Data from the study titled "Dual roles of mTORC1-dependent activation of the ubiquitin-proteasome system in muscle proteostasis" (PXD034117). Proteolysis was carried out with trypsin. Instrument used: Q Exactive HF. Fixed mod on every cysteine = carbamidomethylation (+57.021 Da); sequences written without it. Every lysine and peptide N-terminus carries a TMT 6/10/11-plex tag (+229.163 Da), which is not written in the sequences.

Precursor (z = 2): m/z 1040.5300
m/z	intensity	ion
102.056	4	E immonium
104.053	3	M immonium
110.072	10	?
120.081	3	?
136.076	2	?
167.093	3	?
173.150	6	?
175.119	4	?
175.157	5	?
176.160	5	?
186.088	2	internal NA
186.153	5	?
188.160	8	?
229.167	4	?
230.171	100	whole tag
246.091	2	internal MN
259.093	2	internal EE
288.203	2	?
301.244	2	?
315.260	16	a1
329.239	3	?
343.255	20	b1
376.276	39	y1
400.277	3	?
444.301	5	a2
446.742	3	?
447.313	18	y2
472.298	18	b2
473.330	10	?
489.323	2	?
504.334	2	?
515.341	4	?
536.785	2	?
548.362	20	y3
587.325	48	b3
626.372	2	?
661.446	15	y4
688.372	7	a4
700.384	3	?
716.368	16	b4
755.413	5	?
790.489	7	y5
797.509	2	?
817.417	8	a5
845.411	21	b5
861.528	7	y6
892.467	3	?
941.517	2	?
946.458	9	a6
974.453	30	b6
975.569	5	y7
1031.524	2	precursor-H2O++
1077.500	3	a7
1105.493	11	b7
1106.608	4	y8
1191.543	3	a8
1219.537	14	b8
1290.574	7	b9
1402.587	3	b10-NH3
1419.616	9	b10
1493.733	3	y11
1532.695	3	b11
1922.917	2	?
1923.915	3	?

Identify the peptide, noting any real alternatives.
{"LEDEEEMNAELTAK": 0.99}

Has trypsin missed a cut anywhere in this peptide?
Zero missed sites.

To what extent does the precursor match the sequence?
The calculated m/z is 1040.5296, so the error is +0.3 ppm.

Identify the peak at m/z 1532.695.
The ion at m/z 1532.695 is b11, corresponding to the first 11 residues (LEDEEEMNAEL), charge 1+.

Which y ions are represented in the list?
y1, y2, y3, y4, y5, y6, y7, y8 and y11.